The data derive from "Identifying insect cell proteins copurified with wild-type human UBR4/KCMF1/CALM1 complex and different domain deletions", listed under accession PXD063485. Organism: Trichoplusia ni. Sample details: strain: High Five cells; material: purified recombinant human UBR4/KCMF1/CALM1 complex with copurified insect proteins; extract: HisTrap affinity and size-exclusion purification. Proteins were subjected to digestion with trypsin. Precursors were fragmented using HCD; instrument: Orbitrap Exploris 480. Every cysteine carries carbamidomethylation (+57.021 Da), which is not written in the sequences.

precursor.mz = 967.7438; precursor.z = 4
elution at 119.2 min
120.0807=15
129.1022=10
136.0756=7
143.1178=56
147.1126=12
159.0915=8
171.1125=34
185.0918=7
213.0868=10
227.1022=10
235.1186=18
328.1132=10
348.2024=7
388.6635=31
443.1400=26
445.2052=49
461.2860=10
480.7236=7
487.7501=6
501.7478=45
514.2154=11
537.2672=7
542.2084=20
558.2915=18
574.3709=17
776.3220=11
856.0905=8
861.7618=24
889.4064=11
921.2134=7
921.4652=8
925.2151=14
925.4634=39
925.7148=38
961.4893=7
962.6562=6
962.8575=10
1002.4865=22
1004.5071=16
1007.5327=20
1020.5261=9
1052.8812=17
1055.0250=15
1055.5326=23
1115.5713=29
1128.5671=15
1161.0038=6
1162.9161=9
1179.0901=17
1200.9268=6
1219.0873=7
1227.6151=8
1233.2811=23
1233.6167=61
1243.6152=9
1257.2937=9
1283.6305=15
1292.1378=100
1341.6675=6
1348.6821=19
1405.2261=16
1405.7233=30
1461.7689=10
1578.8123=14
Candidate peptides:
1) VAPDDDVPHLLLPETFTSYMFRSTKPNQNFFIK, probability 90%
Chemical formula: C179H267N43O51S | Monoisotopic mass: 3866.9342 Da | Precursor mass error: +3.1 ppm | Bonds covered: 15 of 32 | From protein: TD and POZ domain-containing protein 5-like (LOC113494595, A0A7E5VKI1) | Protein positions: 106-138 | Order taken from the database: V1-A2, D4-V7, S18-K25, P26-I32
Ions assigned: 120.0807 imm F | 129.1022 y1-H2O | 136.0756 imm Y | 143.1178 a2 | 147.1126 y1 | 171.1125 b2 | 185.0918 internal PD-CO | 213.0868 internal PD | 227.1022 internal PE | 235.1186 internal PH | 328.1132 internal PDD | 348.2024 internal PHL | 443.1400 internal PDDD | 461.2860 internal PHLL | 542.2084 internal PDDDV | 574.3709 internal PHLLL | 861.7618 y21(3+) | 925.2151 y31(4+) | 925.4634 y31(4+) M+1 | 925.7148 y31(4+) M+2 | 1004.5071 y16(2+) | 1007.5327 y8 | 1020.5261 y25(3+) | 1052.8812 y26(3+) | 1055.0250 y17(2+) | 1055.5326 y17(2+) M+1 | 1128.5671 y18(2+) | 1179.0901 y19(2+) | 1200.9268 y30(3+) | 1233.2811 y31(3+) | 1233.6167 y31(3+) M+1 | 1243.6152 y20(2+) | 1283.6305 y21-NH3(2+) | 1292.1378 y21(2+) | 1348.6821 y22(2+) | 1405.2261 y23(2+) | 1405.7233 y23(2+) M+1 | 1461.7689 y24(2+) | 1578.8123 y26(2+)